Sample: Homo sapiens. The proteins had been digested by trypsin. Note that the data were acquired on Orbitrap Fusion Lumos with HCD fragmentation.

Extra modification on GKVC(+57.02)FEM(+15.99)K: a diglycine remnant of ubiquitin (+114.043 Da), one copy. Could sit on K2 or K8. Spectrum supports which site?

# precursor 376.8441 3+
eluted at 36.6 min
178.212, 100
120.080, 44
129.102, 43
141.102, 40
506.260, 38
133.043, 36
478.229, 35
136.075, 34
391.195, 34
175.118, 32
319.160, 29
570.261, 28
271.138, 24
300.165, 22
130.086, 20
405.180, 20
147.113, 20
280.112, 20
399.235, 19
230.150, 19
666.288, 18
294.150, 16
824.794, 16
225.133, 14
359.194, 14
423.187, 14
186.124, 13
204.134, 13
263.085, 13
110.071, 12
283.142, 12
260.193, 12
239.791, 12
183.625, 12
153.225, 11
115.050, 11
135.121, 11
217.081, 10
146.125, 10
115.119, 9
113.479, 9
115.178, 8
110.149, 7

The site is K2: GK(+114.04)VC(+57.02)FEM(+15.99)K. A modification at K2 accounts for y1 at 147.113, b2 at 300.165 and y4 at 570.261, whereas one at K8 does not.

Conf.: 0.99
Interpreted peaks: immonium F 120.080, y1-H2O 129.102, y1-NH3 130.086, immonium C(cam) 133.043, y1 147.113, y2-CH4SO 230.150, b2-NH3 283.142, y2 294.150, b2 300.165, y3-CH4SO 359.194, b3 399.235, y3-H2O 405.180, y3 423.187, y4-CH4SO 506.260, y4 570.261, y5-CH4SO 666.288